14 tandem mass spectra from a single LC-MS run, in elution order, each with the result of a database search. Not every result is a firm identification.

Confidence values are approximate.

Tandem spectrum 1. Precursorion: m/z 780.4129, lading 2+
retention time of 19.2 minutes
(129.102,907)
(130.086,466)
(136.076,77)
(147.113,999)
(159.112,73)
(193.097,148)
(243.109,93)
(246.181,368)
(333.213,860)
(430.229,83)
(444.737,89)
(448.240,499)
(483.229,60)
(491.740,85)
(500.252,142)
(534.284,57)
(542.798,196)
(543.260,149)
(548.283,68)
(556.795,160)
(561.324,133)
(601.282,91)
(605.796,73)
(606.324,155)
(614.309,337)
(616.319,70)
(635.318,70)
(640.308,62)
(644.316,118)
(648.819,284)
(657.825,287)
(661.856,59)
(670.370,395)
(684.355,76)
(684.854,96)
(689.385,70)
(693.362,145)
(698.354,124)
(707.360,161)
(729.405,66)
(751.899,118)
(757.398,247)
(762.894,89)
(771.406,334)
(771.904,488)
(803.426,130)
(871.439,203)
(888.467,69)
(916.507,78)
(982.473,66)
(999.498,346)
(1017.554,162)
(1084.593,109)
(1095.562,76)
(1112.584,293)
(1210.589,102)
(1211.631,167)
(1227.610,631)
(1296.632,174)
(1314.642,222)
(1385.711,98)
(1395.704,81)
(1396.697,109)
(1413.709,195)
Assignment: GYKH[+57.0215]TLNQIDSVK - moderate
Fragment ions: {"129.10": "y1-H2O", "130.09": "y1-NH3", "136.08": "imm. Y", "147.11": "y1", "193.10": "a2", "243.11": "int. NQ", "246.18": "y2", "333.21": "y3", "430.23": "y4-H2O", "448.24": "y4", "491.74": "b8-NH3^2", "500.25": "b8^2", "548.28": "b9-NH3^2", "556.80": "b9^2", "561.32": "y5", "605.80": "b10-NH3^2", "606.32": "y10^2", "614.31": "b10^2", "616.32": "a5", "644.32": "b5", "648.82": "b11-H2O^2", "657.83": "b11^2", "661.86": "y11-NH3^2", "670.37": "y11^2", "689.39": "y6", "698.35": "b12-H2O^2", "707.36": "b12^2", "729.41": "a6", "751.90": "y12^2", "757.40": "b6", "771.41": "p-H2O^2", "771.90": "p-NH3^2", "803.43": "y7", "871.44": "b7", "916.51": "y8", "982.47": "b8-NH3", "999.50": "b8", "1017.55": "y9", "1084.59": "a9", "1095.56": "b9-NH3", "1112.58": "b9", "1210.59": "b10-NH3", "1211.63": "y10", "1227.61": "b10", "1296.63": "b11-H2O", "1314.64": "b11", "1385.71": "a12", "1395.70": "b12-H2O", "1396.70": "b12-H2O isotope", "1413.71": "b12"}

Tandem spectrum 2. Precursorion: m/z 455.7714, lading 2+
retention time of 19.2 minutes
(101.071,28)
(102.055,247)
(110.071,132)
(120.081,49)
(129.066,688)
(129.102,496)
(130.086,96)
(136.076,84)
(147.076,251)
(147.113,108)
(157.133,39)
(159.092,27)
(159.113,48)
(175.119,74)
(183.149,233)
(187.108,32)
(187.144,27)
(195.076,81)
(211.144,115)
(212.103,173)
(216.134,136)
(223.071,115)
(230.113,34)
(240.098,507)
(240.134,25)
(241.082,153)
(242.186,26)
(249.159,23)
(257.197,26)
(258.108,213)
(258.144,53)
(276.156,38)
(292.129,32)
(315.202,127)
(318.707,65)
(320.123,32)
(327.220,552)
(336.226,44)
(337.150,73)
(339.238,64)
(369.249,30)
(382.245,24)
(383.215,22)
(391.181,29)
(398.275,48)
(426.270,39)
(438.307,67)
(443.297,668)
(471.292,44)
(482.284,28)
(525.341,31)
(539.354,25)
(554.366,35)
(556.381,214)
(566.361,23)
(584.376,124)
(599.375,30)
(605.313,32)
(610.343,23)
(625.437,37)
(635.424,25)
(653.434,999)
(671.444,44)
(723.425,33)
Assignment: EQPLKVS[-18.0106]K - strong
Modified residues: dehydration on S7 | Theoretical neutral mass: 909.5284 Da | Matched intensity: 66% | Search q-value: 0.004
Fragment ions: {"101.07": "imm. Q", "102.06": "a1", "129.10": "y1-H2O", "130.09": "y1-NH3", "147.11": "y1", "183.15": "int. PL-CO", "211.14": "int. PL", "216.13": "y2", "230.11": "a2", "240.10": "b2-H2O", "241.08": "b2-NH3", "242.19": "int. LK", "258.11": "b2", "315.20": "y3", "318.71": "y6-NH3^2", "327.22": "y6^2", "337.15": "b3-H2O", "339.24": "int. PLK", "382.25": "y7-H2O^2", "426.27": "y4-NH3", "438.31": "int. PLKV", "443.30": "y4", "539.35": "y5-NH3", "556.38": "y5", "635.42": "y6-H2O", "653.43": "y6"}

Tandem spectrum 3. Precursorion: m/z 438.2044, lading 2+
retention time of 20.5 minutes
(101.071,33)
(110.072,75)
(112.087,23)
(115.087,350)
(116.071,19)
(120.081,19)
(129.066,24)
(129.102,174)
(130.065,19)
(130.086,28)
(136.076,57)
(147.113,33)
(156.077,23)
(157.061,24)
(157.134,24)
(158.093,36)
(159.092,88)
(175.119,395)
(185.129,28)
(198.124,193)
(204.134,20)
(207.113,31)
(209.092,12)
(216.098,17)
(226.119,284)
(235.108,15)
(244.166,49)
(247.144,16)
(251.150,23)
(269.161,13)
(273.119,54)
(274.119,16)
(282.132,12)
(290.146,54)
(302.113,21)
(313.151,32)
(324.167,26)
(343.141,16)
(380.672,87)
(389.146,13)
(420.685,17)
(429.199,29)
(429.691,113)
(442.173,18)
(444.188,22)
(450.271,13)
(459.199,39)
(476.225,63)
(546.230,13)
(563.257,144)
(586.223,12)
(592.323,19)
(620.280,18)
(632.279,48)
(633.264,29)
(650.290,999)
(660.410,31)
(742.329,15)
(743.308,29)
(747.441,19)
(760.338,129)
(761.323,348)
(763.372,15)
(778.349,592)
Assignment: PQSSWDR - very strong
Modified residues: none | Theoretical neutral mass: 874.3933 Da | Matched intensity: 75% | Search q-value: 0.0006
Fragment ions: {"101.07": "imm. Q", "112.09": "imm. R-NH3", "158.09": "y1-NH3", "159.09": "imm. W", "175.12": "y1", "198.12": "a2", "209.09": "b2-NH3", "216.10": "int. QS", "226.12": "b2", "273.12": "y2-NH3", "274.12": "int. SW", "282.13": "y4^2", "290.15": "y2", "302.11": "int. WD", "313.15": "b3", "380.67": "y6-H2O^2", "389.15": "int. SWD", "429.20": "p-H2O^2", "429.69": "p-NH3^2", "459.20": "y3-NH3", "476.23": "y3", "546.23": "y4-NH3", "563.26": "y4", "632.28": "y5-H2O", "633.26": "y5-NH3", "650.29": "y5", "760.34": "y6-H2O", "761.32": "y6-NH3", "778.35": "y6"}

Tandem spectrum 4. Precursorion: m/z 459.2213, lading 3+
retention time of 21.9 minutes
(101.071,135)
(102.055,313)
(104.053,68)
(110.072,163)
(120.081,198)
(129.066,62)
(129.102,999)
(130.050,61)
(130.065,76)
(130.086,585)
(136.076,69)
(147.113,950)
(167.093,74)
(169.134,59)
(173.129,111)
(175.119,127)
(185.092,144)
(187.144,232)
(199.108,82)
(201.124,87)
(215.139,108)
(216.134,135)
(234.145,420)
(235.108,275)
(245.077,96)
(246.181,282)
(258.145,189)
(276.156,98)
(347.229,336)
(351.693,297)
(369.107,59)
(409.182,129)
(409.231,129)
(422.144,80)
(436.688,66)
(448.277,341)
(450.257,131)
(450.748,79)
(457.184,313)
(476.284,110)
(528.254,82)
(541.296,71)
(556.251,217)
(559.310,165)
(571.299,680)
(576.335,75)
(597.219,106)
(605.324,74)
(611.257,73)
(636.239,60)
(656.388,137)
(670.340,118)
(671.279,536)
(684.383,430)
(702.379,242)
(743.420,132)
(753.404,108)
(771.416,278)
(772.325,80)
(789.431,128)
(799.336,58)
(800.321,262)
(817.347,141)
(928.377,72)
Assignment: DFH[+57.0215]VDEQTTVK - weak or [+57.0215]-DFHVDEQTTVK - very weak or D[+57.0215]FHVDEQTTVK - very weak
Localization is not certain.
Fragment ions for the first candidate: {"101.07": "imm. Q", "102.06": "imm. E", "110.07": "imm. H", "120.08": "imm. F", "129.10": "y1-H2O", "130.09": "y1-NH3", "147.11": "y1", "235.11": "a2", "246.18": "y2", "347.23": "y3", "409.18": "int. H[+57.0215]VD", "448.28": "y4", "457.18": "b3", "528.25": "a4", "556.25": "b4", "559.31": "y5-NH3", "576.34": "y5", "671.28": "b5", "772.33": "a6", "800.32": "b6", "928.38": "b7"}

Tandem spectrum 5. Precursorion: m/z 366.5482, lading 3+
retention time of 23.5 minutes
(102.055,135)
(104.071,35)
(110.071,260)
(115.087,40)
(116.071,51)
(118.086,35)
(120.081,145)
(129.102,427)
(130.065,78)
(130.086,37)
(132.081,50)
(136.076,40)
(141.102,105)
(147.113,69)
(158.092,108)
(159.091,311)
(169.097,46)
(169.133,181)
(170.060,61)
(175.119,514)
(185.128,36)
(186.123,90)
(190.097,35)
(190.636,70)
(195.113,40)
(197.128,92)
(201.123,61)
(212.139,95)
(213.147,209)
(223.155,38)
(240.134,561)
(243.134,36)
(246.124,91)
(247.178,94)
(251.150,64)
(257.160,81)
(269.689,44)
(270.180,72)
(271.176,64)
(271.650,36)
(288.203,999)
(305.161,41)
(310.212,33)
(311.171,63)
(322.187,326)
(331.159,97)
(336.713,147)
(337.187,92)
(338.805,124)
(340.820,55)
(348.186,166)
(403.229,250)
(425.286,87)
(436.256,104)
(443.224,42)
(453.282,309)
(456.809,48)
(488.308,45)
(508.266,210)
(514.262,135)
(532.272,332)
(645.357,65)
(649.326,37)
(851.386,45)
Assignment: AK[+57.0215]PVLEDLR - weak or [+57.0215]-AKPVLEDLR - very weak
Localization is not certain.
Fragment ions for the first candidate: {"102.06": "imm. E", "120.08": "b2-H2O^2", "158.09": "y1-NH3", "169.10": "b3-NH3^2", "169.13": "int. PV-CO", "175.12": "y1", "197.13": "int. PV", "240.13": "b2-NH3", "243.13": "int. LE", "257.16": "b2", "271.18": "y2-NH3", "288.20": "y2", "310.21": "int. PVL", "337.19": "b3-NH3", "403.23": "y3", "425.29": "a4", "436.26": "b4-NH3", "453.28": "b4", "514.26": "y4-H2O", "532.27": "y4", "645.36": "y5"}

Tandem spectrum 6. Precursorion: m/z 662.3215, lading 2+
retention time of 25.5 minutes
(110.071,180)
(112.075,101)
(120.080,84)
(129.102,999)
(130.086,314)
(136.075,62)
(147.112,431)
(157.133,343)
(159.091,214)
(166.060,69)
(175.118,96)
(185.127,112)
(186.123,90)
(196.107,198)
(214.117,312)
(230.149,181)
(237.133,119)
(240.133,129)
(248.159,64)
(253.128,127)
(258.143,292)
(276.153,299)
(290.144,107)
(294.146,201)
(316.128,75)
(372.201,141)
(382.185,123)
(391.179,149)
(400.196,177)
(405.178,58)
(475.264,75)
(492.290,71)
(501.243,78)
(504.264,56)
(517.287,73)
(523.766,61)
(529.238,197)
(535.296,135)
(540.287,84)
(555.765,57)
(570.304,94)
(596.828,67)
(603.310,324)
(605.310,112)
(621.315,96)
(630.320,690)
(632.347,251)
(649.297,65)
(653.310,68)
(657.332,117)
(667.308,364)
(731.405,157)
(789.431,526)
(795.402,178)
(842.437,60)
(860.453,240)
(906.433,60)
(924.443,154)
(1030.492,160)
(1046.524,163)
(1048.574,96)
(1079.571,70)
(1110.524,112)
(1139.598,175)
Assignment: [+27.9949]-GKWEKPFEM[+15.9949]K - strong
Modified residues: formylation on the N-terminus and oxidation on M9 | Theoretical neutral mass: 1322.6329 Da | Matched intensity: 59% | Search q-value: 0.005
Fragment ions: {"120.08": "imm. F", "129.10": "y1-H2O", "130.09": "y1-NH3", "147.11": "y1", "159.09": "imm. W", "186.12": "a2", "196.11": "b2-H2O", "214.12": "b2", "230.15": "y2-CH4SO", "294.15": "y2", "372.20": "a3", "382.19": "b3-H2O", "400.20": "b3", "405.18": "y3-H2O", "501.24": "a4", "523.77": "y8-CH4SO^2", "529.24": "b4", "555.77": "y8^2", "603.31": "y5-CH4SO", "630.32": "p-CH4SO^2", "649.30": "y5-H2O", "653.31": "p-H2O^2", "657.33": "b5", "667.31": "y5", "731.41": "y6-CH4SO", "795.40": "y6", "906.43": "y7-H2O", "924.44": "y7", "1030.49": "b8", "1046.52": "y8-CH4SO", "1110.52": "y8"}

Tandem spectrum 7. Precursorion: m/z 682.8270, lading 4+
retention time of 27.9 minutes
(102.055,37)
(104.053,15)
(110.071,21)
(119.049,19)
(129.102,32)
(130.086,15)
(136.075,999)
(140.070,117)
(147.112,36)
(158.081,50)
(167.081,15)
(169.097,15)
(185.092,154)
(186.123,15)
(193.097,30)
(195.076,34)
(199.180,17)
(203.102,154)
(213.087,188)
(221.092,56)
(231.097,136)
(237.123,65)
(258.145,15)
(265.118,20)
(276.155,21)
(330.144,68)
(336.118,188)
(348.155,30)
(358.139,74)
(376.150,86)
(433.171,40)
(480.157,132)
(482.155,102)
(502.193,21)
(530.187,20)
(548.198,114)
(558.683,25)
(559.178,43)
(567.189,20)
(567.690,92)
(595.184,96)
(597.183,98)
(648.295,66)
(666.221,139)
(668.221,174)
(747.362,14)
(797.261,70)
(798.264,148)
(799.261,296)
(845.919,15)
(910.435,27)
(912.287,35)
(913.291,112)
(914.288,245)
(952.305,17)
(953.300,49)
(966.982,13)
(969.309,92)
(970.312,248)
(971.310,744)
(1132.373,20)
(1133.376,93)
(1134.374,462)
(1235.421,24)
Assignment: HTTERDFHVDEQTTVK[+57.0215]VPMMNR - very weak or HTTERDFH[+57.0215]VDEQTTVKVPMMNR - very weak or H[+57.0215]TTERDFHVDEQTTVKVPMMNR - very weak
Localization is not certain.
Fragment ions for the first candidate: {"102.06": "imm. E", "104.05": "imm. M", "110.07": "imm. H", "648.30": "y5", "747.36": "y6"}

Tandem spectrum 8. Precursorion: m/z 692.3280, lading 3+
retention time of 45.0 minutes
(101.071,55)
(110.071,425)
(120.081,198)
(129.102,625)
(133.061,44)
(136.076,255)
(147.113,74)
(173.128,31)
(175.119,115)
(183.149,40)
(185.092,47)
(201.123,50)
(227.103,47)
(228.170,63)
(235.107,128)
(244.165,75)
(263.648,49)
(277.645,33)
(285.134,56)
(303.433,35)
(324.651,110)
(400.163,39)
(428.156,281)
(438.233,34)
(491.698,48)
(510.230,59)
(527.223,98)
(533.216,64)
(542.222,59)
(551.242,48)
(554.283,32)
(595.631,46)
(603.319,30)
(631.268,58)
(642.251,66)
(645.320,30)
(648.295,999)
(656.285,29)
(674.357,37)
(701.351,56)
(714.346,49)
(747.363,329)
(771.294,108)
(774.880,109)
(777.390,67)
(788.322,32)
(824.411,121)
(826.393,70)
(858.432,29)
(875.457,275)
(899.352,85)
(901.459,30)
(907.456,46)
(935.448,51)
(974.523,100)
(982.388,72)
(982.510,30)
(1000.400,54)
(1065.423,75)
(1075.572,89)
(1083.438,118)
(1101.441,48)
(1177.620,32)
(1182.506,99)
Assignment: [+27.9949]-DFHVDEQTTVKVPMMNR - moderate
Fragment ions: {"101.07": "imm. Q", "110.07": "imm. H", "120.08": "imm. F", "173.13": "int. TV-CO", "175.12": "y1", "201.12": "int. TV", "228.17": "int. VK", "285.13": "int. FH", "324.65": "y5^2", "400.16": "a3", "428.16": "b3", "438.23": "y7^2", "491.70": "b8-H2O^2", "527.22": "b4", "542.22": "b9-H2O^2", "551.24": "y4", "595.63": "y15^3", "631.27": "y5-NH3", "642.25": "b5", "648.30": "y5", "714.35": "b12^2", "747.36": "y6", "771.29": "b6", "774.88": "y13^2", "824.41": "y14^2", "858.43": "y7-NH3", "875.46": "y7", "899.35": "b7", "974.52": "y8", "982.39": "b8-H2O", "1000.40": "b8", "1075.57": "y9", "1083.44": "b9-H2O", "1101.44": "b9", "1182.51": "b10-H2O"}

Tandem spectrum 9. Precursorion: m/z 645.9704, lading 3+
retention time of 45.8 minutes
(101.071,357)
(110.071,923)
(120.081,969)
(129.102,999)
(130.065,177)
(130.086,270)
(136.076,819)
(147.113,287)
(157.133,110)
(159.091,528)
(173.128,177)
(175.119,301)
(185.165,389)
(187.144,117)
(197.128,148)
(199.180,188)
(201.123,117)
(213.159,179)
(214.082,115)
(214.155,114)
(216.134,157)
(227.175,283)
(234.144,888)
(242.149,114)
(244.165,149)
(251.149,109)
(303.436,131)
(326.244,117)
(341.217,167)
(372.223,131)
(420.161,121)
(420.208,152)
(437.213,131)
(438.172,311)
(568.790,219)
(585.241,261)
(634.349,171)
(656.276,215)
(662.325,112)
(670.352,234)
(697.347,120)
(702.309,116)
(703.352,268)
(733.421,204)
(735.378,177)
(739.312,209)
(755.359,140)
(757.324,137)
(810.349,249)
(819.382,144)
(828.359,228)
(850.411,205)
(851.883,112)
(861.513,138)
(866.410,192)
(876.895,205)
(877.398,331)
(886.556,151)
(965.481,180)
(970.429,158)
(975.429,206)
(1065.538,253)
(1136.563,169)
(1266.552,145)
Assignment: [+27.9949]-ANSHFATAFYQHLADSK - moderate
Fragment ions: {"101.07": "imm. Q", "110.07": "imm. H", "120.08": "imm. F", "129.10": "y1-H2O", "130.09": "y1-NH3", "136.08": "imm. Y", "147.11": "y1", "214.08": "b2", "216.13": "y2-H2O", "234.14": "y2", "251.15": "int. HL", "420.16": "b4-H2O", "420.21": "y4", "437.21": "int. HLAD", "438.17": "b4", "585.24": "b5", "656.28": "b6", "670.35": "y6", "702.31": "b12^2", "739.31": "b7-H2O", "757.32": "b7", "810.35": "b8-H2O", "828.36": "b8", "851.88": "b15^2", "975.43": "b9", "1266.55": "b11"}

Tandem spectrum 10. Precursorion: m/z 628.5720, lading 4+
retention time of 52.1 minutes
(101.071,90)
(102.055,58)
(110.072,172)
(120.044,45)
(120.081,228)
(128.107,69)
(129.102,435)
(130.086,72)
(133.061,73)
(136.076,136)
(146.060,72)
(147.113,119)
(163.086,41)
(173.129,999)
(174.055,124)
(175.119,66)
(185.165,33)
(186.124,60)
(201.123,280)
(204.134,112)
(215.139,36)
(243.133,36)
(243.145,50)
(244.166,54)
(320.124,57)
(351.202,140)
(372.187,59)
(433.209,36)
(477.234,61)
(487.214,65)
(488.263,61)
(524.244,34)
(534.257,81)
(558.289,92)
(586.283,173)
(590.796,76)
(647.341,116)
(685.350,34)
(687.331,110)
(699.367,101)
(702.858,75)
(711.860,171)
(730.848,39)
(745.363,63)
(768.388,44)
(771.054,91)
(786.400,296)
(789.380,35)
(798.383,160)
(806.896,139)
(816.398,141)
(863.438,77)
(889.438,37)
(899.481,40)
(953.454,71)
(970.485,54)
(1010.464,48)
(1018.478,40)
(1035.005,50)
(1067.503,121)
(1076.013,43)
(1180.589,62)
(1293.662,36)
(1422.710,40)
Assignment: TVGGKEDVIW[+3.9949]ELLNHAQEHFGK - strong
Modified residues: oxidation to kynurenine on W10 | Theoretical neutral mass: 2510.2554 Da | Matched intensity: 78%
Fragment ions: {"101.07": "imm. Q", "102.06": "imm. E", "110.07": "imm. H", "120.08": "imm. F", "129.10": "y1-H2O", "130.09": "y1-NH3", "147.11": "y1", "173.13": "a2", "186.12": "y2-H2O", "201.12": "b2", "204.13": "y2", "215.14": "int. EL-CO", "243.13": "int. EL", "243.15": "int. GGK", "320.12": "int. W[+3.9949]E", "351.20": "y3", "372.19": "int. GGKE", "433.21": "int. IW[+3.9949]E", "477.23": "y8^2", "488.26": "y4", "534.26": "y9^2", "590.80": "y10^2", "647.34": "y11^2", "687.33": "b7", "702.86": "y12-H2O^2", "711.86": "y12^2", "745.36": "y6", "768.39": "b8-H2O", "771.05": "y20^3", "786.40": "b8", "798.38": "y7-H2O", "806.90": "y13^2", "816.40": "y7", "863.44": "y14^2", "899.48": "b9", "953.45": "y8", "970.49": "y16^2", "1035.01": "y17^2", "1067.50": "y9", "1180.59": "y10", "1293.66": "y11", "1422.71": "y12"}

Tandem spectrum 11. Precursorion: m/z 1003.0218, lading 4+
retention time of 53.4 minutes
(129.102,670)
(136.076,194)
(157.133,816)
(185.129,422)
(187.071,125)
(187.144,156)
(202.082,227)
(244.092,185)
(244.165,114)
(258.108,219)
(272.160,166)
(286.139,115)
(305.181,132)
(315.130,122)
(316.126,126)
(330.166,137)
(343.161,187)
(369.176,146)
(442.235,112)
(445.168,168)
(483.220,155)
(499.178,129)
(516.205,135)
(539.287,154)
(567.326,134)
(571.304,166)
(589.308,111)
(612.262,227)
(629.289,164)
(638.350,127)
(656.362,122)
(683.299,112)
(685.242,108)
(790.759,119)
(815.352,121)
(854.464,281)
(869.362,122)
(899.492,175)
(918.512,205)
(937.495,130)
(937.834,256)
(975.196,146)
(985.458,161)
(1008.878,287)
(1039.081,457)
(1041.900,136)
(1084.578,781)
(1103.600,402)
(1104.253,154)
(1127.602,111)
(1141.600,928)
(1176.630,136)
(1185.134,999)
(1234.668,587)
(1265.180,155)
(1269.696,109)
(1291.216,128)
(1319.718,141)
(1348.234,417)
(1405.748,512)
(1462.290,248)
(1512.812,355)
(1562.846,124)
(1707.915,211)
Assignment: AISNNEADAVTLDGGLVYEAGLKPNNLKPVVAE[+57.0215]FHGTK - weak or AISNNEADAVTLDGGLVYEAGLKPNNLK[+57.0215]PVVAEFHGTK - very weak
Localization is not certain.
Fragment ions for the first candidate: {"129.10": "y1-H2O", "136.08": "imm. Y", "157.13": "a2", "185.13": "b2", "187.07": "int. AD", "202.08": "int. SN", "244.09": "int. NE", "244.17": "a3", "258.11": "int. AE[+57.0215]", "272.16": "b3", "286.14": "int. DAV", "305.18": "y3", "315.13": "int. NEA", "316.13": "int. SNN", "330.17": "int. TLD", "343.16": "int. LDGG", "369.18": "b4-NH3", "445.17": "int. SNNE", "483.22": "b5-NH3", "567.33": "int. PNNLK", "571.30": "y10^2", "589.31": "y5", "612.26": "b6-NH3", "629.29": "b6", "683.30": "b7-NH3", "815.35": "b8", "854.46": "y15^2", "869.36": "b9-NH3", "918.51": "y16^2", "937.50": "y26^3", "937.83": "y26^3 isotope", "975.20": "y27^3", "985.46": "b10", "1008.88": "y28^3", "1039.08": "y19^2", "1041.90": "y29^3", "1103.60": "y20^2", "1127.60": "y32^3", "1141.60": "y10", "1176.63": "y21-NH3^2", "1185.13": "y21^2", "1234.67": "y22^2", "1269.70": "y11", "1291.22": "y23^2", "1319.72": "y24^2", "1348.23": "y25^2", "1405.75": "y26^2", "1462.29": "y27^2", "1512.81": "y28^2", "1707.92": "y15"}

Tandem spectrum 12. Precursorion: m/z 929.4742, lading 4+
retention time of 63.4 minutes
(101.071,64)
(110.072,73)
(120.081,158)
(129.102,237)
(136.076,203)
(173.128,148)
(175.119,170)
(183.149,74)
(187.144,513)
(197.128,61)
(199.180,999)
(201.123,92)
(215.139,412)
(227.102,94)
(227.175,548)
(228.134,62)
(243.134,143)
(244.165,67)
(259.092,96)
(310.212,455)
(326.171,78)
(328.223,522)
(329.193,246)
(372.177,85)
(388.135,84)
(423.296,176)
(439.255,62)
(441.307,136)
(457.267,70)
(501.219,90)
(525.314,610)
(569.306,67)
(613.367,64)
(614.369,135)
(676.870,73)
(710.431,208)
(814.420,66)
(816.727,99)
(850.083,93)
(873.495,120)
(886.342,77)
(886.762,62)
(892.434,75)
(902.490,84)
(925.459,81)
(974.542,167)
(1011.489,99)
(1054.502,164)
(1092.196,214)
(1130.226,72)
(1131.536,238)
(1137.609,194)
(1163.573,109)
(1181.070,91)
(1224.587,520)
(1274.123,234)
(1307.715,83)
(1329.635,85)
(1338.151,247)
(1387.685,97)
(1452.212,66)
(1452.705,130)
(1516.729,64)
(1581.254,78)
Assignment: IITILEEEVQVSVCGLYTYGKPVPGRVTM[+15.9949]NMCR - weak or IITILEEEVQVSVCGLYTYGKPVP[+15.9949]GRVTMNMCR - very weak or IITILEEEVQVSVCGLYTYGKPVPGRVTMNM[+15.9949]CR - very weak
Localization is not certain.
Fragment ions for the first candidate: {"101.07": "imm. Q", "136.08": "imm. Y", "173.13": "int. VT-CO", "175.12": "y1", "187.14": "int. IT-CO", "197.13": "int. PV", "199.18": "a2", "201.12": "int. VT", "215.14": "int. IT", "227.18": "b2", "228.13": "int. VQ", "243.13": "int. LE", "259.09": "int. EE", "310.21": "b3-H2O", "328.22": "b3", "372.18": "int. LEE", "388.14": "int. EEE", "423.30": "b4-H2O", "441.31": "b4", "457.27": "int. TILE", "501.22": "int. LEEE", "816.73": "y22^3", "892.43": "y24^3", "925.46": "y25^3", "1011.49": "y27^3", "1054.50": "y28^3", "1092.20": "y29^3", "1131.54": "y20^2", "1163.57": "y31^3", "1181.07": "y21^2", "1224.59": "y22^2", "1274.12": "y23^2", "1329.64": "y24-NH3^2", "1338.15": "y24^2", "1387.69": "y25^2", "1452.21": "y26^2", "1452.71": "y26^2 isotope", "1516.73": "y27^2", "1581.25": "y28^2"}

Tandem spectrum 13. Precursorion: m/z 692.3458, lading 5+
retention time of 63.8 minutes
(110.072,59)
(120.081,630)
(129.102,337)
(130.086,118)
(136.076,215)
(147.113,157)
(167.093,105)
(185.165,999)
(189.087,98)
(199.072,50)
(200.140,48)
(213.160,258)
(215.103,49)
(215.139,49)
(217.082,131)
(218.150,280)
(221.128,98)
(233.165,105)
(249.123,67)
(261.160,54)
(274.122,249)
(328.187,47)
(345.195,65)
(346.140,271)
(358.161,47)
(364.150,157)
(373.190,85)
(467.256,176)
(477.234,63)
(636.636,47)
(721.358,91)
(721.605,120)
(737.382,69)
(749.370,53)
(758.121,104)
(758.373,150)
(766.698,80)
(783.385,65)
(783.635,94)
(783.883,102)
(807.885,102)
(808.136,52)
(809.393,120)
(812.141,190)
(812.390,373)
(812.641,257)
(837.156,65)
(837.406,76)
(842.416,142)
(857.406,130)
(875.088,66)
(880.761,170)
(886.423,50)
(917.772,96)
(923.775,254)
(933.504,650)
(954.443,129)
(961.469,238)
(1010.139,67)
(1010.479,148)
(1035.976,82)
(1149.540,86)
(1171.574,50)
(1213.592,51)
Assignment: LVDTFLEDVKNLYH[+57.0215]SEAFSINFRDAEEAK - moderate
Fragment ions: {"110.07": "imm. H", "120.08": "imm. F", "129.10": "y1-H2O", "130.09": "y1-NH3", "136.08": "imm. Y", "147.11": "y1", "185.17": "a2", "189.09": "int. DT-CO", "199.07": "int. DT-H2O", "200.14": "y2-H2O", "213.16": "b2", "215.10": "int. VD", "217.08": "int. DT", "218.15": "y2", "221.13": "int. TF-CO", "233.17": "int. FL-CO", "249.12": "int. TF", "261.16": "int. FL", "328.19": "b3", "346.14": "int. DTF-H2O", "358.16": "int. LED", "364.15": "int. DTF", "477.23": "int. DTFL", "636.64": "y16^3", "749.37": "y13^2", "766.70": "y19^3", "809.39": "y20^3", "842.42": "y21^3", "857.41": "y15^2", "880.76": "b22^3", "923.78": "y23^3", "954.44": "y16^2", "961.47": "y24^3", "1010.48": "y25^3", "1035.98": "y17^2", "1149.54": "y19^2", "1213.59": "y20^2"}

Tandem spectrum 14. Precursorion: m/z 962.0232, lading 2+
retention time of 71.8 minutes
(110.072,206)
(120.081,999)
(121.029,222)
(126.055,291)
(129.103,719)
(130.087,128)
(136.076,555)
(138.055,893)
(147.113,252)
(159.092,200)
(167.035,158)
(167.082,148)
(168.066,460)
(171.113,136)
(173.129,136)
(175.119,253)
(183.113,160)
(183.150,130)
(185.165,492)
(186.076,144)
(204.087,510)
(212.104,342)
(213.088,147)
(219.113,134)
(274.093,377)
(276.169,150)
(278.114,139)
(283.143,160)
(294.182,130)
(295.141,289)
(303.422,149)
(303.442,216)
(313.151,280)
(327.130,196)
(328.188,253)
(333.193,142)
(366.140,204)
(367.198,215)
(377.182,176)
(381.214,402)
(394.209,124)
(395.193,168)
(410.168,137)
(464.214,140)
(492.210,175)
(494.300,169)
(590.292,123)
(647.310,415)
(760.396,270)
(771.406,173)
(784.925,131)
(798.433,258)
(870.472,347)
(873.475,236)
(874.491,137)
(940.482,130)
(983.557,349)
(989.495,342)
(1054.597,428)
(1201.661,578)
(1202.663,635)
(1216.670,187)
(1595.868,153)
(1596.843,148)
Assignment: VLDPN[-17.0265]TVFALVNYISFK - very weak
Fragment ions: {"120.08": "imm. F", "129.10": "y1-H2O", "130.09": "y1-NH3", "136.08": "imm. Y", "147.11": "y1", "185.17": "a2", "276.17": "y2-H2O", "294.18": "y2", "328.19": "b3", "377.18": "int. VNY", "381.21": "y3", "395.19": "int. PN[-17.0265]TV", "494.30": "y4", "771.41": "y6", "798.43": "y14^2", "870.47": "y7", "940.48": "b9", "983.56": "y8", "1054.60": "y9", "1201.66": "y10", "1202.66": "y10 isotope", "1595.87": "y14"}

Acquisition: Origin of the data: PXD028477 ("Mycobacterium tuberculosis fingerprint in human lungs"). Species in the dataset: Homo sapiens and Mycobacterium tuberculosis H37Rv. Sample details: material: exhaled breath condensate; extract: total protein, trypsin digest. Digestion protease: trypsin. Spectra from Q Exactive HF-X.